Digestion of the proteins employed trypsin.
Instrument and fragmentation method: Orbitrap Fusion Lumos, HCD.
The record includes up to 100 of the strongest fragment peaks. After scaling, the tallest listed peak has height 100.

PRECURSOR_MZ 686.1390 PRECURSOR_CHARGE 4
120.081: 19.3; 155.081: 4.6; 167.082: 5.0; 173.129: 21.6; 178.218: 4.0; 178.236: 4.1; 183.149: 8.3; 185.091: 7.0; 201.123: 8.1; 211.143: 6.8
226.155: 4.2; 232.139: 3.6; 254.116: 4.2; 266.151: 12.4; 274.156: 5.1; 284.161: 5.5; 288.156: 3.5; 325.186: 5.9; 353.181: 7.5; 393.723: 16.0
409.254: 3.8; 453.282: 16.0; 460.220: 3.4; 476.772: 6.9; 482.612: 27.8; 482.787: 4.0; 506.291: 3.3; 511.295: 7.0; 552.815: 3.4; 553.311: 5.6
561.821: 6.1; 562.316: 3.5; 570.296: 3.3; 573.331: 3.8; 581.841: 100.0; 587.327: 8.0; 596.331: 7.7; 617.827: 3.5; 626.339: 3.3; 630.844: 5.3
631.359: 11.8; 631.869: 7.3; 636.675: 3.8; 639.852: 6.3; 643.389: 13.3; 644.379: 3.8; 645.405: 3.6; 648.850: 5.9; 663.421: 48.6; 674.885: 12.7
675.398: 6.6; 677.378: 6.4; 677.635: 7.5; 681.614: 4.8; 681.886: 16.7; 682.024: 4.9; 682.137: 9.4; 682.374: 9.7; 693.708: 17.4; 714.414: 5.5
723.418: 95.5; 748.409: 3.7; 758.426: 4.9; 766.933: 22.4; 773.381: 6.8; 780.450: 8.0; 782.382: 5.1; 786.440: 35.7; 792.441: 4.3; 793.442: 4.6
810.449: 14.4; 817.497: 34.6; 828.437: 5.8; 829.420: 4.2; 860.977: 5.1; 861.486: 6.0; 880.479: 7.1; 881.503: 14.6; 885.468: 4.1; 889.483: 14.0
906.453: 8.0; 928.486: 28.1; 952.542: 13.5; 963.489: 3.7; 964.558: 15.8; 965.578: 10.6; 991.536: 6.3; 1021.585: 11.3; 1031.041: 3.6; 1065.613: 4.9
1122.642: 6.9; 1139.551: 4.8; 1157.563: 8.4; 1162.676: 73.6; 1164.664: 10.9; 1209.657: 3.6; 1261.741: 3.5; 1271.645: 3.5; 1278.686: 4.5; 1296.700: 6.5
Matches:
1. KPNIPLPGFGTSSPSVPIATHGQLLGR	fairly confident
Modified residues: none | Chemical formula: C124H201N35O35 | Calculated mass: 2740.5024 Da | Precursor mass error: +8.9 ppm | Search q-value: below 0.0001 | Neutral mass: 2740.527 Da | Order taken from the database: K1-P2, N3-I4, P5-L6, G22-L25, G26-R27
Assignments:
  120.08 immonium F
  155.08 int. PG
  167.08 int. SP-H2O
  183.15 int. IP-CO
  185.09 int. SP
  211.14 int. IP
  226.16 b(2)
  232.14 y(2)
  266.15 int. PSV-H2O
  284.16 int. PSV
  325.19 int. PNI
  409.25 b(8)++
  453.28 b(4)
  460.22 int. PGFGT
  476.77 y(9)++
  482.61 y(14)+++
  482.79 b(9)++
  511.30 b(10)++
  552.82 b(11)-H2O++
  553.31 b(11)-NH3++
  561.82 b(11)++
  573.33 y(11)-NH3++
  581.84 y(11)++
  596.33 b(12)-H2O++
  639.85 b(13)-H2O++
  643.39 y(6)
  645.41 b(6)-H2O
  648.85 b(13)++
  663.42 b(6)
  674.89 y(13)++
  681.89 p-NH3++++
  682.14 p-NH3++++ iso1
  693.71 y(21)+++
  714.41 y(14)-H2O++
  723.42 y(14)++
  758.43 y(15)-NH3++
  766.93 y(15)++
  780.45 y(7)
  810.45 y(16)++
  817.50 b(8)
  860.98 y(17)++
  861.49 y(17)++ iso1
  880.48 y(18)-H2O++
  881.50 y(8)
  889.48 y(18)++
  952.54 y(9)
  964.56 b(9)
  991.54 y(20)++
  1021.59 b(10)
  1031.04 y(21)-H2O++
  1065.61 y(10)
  1122.64 b(11)
  1162.68 y(11)
  1209.66 b(12)
  1261.74 y(12)
  1278.69 b(13)-H2O
  1296.70 b(13)